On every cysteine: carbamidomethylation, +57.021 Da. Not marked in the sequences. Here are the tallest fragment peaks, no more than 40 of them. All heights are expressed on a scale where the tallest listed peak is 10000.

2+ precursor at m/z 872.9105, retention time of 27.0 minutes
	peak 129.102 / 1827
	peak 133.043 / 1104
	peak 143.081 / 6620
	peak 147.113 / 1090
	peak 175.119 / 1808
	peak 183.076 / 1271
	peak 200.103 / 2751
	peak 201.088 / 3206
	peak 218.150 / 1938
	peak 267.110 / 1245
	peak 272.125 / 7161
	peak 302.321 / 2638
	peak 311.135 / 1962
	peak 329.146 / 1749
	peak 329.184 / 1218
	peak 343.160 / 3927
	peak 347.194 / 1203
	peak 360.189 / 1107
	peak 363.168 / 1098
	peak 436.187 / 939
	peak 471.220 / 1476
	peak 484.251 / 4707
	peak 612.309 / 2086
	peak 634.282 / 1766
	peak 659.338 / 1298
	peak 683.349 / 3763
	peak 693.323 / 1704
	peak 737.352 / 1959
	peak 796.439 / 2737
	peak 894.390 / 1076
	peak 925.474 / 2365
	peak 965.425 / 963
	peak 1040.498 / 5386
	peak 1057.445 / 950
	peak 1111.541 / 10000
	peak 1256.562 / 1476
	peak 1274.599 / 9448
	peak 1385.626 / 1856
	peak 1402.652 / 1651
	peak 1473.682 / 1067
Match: AAEAQYADELAQHEAK
Estimated confidence: firm, 99%
Mods: none
Error: +0.0 ppm
Share of listed intensity explained: 87%
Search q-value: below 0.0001
Measured neutral mass: 1743.806 Da
Fragment ions: 1111.541 = y10 | 1274.599 = y11 | 272.125 = b3 | 143.081 = b2 | 1040.498 = y9 | 484.251 = y4 | 343.160 = b4 | 683.349 = y6 | 201.088 = int(AE) | 200.103 = int(AQ) | 796.439 = y7 | 925.474 = y8 | 612.309 = y5 | 311.135 = int(EAQ-H2O) | 737.352 = y13²⁺ | 218.150 = y2 | 1385.626 = y12-NH3 | 129.102 = y1-H2O | 634.282 = b6 | 329.146 = int(EAQ) | 693.323 = y12-NH3²⁺ | 1402.652 = y12 | 471.220 = b5 | 183.076 = int(AE-H2O) | 267.110 = int(HE) | 329.184 = y3-H2O | 347.194 = y3 | 363.168 = int(AQY) | 147.113 = y1 | 1473.682 = y13

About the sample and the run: Species sampled: Giardia duodenalis assemblage B. Conditions of this sample: strain: WBC6; material: trophozoites; genotype: wild type (untransfected); medium: modified TYI-S-33. The enzyme used for digestion was trypsin. Tandem mass spectra were obtained on Q Exactive HF by means of HCD fragmentation.